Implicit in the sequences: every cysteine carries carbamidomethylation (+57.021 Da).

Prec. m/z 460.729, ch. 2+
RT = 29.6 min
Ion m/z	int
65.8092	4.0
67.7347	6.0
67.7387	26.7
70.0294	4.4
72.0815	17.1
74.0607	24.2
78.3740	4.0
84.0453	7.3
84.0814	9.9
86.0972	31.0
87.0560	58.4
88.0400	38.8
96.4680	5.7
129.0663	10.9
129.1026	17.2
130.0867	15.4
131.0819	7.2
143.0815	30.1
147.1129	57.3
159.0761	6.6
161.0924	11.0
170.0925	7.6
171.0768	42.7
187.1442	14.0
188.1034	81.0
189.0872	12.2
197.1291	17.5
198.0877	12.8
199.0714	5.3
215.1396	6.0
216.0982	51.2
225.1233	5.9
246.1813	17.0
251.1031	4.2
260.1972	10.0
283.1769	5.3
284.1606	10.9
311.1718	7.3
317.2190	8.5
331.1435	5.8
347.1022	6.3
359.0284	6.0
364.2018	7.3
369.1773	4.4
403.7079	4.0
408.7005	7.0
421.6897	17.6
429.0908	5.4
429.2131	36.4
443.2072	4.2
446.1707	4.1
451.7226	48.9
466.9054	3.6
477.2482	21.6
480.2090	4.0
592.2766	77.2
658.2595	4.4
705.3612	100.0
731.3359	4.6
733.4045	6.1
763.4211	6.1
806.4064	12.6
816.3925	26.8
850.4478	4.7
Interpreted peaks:
72.08  imm. V
74.06  imm. T
84.08  imm. K-NH3
86.10  imm. L/I
87.06  a1
88.04  imm. D
129.10  y1-H2O
130.09  y1-NH3
147.11  y1
187.14  TL-CO internal
188.10  a2
197.13  TL-H2O internal
198.09  b2-H2O
199.07  b2-NH3
215.14  TL internal
216.10  b2
246.18  y2
311.17  b3-H2O
317.22  y3
331.14  CAV internal
347.10  DCA internal
403.71  y7++
446.17  DCAV internal
451.72  precursor-H2O++
477.25  y4
592.28  y5
705.36  y6
806.41  y7
Likeliest peptide: NTLDCAVK
Probability: 99%
Elemental formula: C37H65N11O14S
Share of listed intensity explained: 67%
Order not fixed by the main ion series: none

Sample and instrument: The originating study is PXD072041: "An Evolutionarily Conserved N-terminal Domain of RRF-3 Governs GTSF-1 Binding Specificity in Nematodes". The study's record names Caenorhabditis briggsae and Pristionchus pacificus. The sample: material: whole animals (gravid adults); genotype: wild type; treatment: IgG control (rabbit IgG); time: adult; extract: immunoprecipitation. Proteins were cut into peptides with trypsin. The peptide ions were fragmented by HCD; the mass spectrometer was Q Exactive Plus.